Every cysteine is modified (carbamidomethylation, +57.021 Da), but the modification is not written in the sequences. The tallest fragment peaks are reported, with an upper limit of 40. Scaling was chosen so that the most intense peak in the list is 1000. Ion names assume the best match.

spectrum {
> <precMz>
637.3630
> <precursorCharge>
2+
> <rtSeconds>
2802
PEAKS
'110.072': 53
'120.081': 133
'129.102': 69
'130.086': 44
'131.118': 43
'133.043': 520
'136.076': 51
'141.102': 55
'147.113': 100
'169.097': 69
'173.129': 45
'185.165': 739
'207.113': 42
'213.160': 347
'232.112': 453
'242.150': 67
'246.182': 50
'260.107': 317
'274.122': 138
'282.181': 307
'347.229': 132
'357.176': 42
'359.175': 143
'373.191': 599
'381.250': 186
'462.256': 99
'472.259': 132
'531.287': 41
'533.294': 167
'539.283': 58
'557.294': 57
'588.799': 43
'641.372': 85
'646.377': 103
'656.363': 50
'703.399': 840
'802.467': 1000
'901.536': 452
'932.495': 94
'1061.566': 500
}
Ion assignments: 802.467 [y(8)] | 703.399 [y(7)] | 185.165 [a(2)] | 373.191 [b(3)] | 133.043 [Imm-C(cam)] | 1061.566 [y(10)] | 232.112 [internal CV-CO] | 901.536 [y(9)] | 213.160 [b(2)] | 260.107 [internal CV] | 533.294 [y(5)] | 359.175 [internal CVV] | 274.122 [internal LC] | 472.259 [b(4)] | 347.229 [y(3)] | 646.377 [y(6)] | 147.113 [y(1)] | 462.256 [y(4)] | 129.102 [y(1)-H2O] | 242.150 [internal GLA] | 246.182 [y(2)] | 130.086 [y(1)-NH3] | 357.176 [internal GLAD] | 531.287 [y(10)²⁺]
Best match: VLCVVGLADTVK
ID confidence: confident
Competing matches: -
Modified residues: only the fixed ones; Calculated monoisotopic mass: 1272.7112 Da; Intensity explained: 84%; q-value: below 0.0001; Measured neutral mass: 1272.711 Da; Residues whose order the peaks leave open: V1-L2

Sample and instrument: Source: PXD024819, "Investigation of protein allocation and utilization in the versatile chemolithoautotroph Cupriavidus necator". The sample was obtained from Cupriavidus necator H16. Digested with trypsin. For these measurements the instrument was Q Exactive HF and fragmentation was done by HCD.